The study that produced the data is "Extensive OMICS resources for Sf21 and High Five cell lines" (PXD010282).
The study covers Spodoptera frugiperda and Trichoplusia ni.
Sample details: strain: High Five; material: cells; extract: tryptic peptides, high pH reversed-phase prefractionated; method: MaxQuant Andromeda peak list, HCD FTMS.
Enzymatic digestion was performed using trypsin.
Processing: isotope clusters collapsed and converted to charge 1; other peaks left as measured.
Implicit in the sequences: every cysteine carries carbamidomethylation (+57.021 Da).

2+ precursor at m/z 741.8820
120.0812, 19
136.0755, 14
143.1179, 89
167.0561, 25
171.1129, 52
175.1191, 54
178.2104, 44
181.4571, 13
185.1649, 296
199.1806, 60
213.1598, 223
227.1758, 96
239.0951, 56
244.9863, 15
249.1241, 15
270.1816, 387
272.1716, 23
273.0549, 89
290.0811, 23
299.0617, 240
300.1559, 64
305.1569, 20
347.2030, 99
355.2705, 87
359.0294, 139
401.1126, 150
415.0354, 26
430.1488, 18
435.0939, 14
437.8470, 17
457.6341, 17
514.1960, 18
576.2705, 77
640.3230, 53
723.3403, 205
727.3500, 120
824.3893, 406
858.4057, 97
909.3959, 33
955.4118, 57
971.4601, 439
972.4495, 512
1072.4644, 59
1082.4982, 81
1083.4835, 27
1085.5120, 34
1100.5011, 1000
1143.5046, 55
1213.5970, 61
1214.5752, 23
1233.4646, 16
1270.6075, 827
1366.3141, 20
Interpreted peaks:
120.0812: Imm-F
143.1179: int LG-CO
171.1129: int LG
175.1191: y1
185.1649: a2
213.1598: b2
249.1241: int FT
270.1816: b3
300.1559: int GIE
347.2030: y3
576.2705: y5
723.3403: y6
824.3893: y7
971.4601: y8
1082.4982: y9-H2O
1083.4835: y9-NH3
1100.5011: y9
1270.6075: y11
Best hit: VLGIEFTFNDTAR (very high)
Modified residues: none; Molecular formula: C67H103N17O21; Calculated mass: 1481.7514 Da; Error: -1.3 ppm; Intensity explained: 65%; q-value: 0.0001; Residues the ladder does not order: V1-L2, N9-D10, T11-A12